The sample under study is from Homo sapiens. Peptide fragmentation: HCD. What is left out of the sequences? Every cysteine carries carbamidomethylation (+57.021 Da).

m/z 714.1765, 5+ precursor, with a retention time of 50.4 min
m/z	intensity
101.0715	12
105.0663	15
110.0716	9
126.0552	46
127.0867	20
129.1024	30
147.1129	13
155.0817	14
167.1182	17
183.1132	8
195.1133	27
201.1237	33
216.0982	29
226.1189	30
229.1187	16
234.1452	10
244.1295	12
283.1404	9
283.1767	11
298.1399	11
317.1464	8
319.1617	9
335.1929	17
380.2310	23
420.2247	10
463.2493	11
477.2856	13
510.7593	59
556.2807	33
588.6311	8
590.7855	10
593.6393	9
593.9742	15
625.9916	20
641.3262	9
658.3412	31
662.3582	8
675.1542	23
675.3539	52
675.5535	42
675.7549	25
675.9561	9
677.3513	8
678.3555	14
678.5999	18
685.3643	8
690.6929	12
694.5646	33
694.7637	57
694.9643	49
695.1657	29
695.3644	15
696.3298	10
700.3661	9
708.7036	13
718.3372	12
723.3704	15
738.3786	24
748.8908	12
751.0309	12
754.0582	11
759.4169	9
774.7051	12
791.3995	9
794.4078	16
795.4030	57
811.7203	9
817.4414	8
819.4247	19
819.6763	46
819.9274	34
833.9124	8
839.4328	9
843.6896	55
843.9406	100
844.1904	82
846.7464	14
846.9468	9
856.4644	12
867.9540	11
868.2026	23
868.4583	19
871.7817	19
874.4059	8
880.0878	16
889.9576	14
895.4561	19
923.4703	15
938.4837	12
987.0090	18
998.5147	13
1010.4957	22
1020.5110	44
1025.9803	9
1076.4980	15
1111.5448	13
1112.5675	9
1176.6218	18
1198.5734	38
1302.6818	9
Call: PPPPGKPQGPPQQGGNRPQGPPPPGKPQGPPPQGDK picked at isotope +1 (prob. 90%)
Formula: C158H245N49O46 | Monoisotopic mass: 3564.8338 Da | Explained intensity: 44% | Bond coverage: 18 of 35 | From protein: Basic salivary proline-rich protein 1 (PRB1, P04280) | Position in protein: 234-269
Identified fragments: 147.1129 (y1), 319.1617 (y3), 641.3262 (y6), 738.3786 (y7), 795.4030 (y8), 1020.5110 (y10), 510.7593 (y10(2+)), 1302.6818 (y13), 700.3661 (y14(2+)), 748.8908 (y15(2+)), 889.9576 (y18(2+)), 593.6393 (y18(3+)), 938.4837 (y19(2+)), 625.9916 (y19(3+)), 754.0582 (y23(3+)), 839.4328 (y25(3+)), 871.7817 (y26(3+)), 675.1542 (y34(5+)), 694.5646 (y35(5+)), 195.1133 (b2), 856.4644 (b9), 987.0090 (b20(2+)), 658.3412 (b20(3+)), 690.6929 (b21(3+)), 129.1024 (y1-H2O), 244.1295 (y2-H2O), 420.2247 (b9-NH3(2+)), 167.1182 (a2), 283.1404 (PQG internal), 283.1767 (PGK internal), 380.2310 (PPGK internal), 477.2856 (PPPGK internal), 101.0715 (imm Q), 593.9742 (y18(3+) M+1), 675.3539 (y34(5+) M+1), 675.5535 (y34(5+) M+2), 675.7549 (y34(5+) M+3), 694.7637 (y35(5+) M+1), 694.9643 (y35(5+) M+2), 695.1657 (y35(5+) M+3)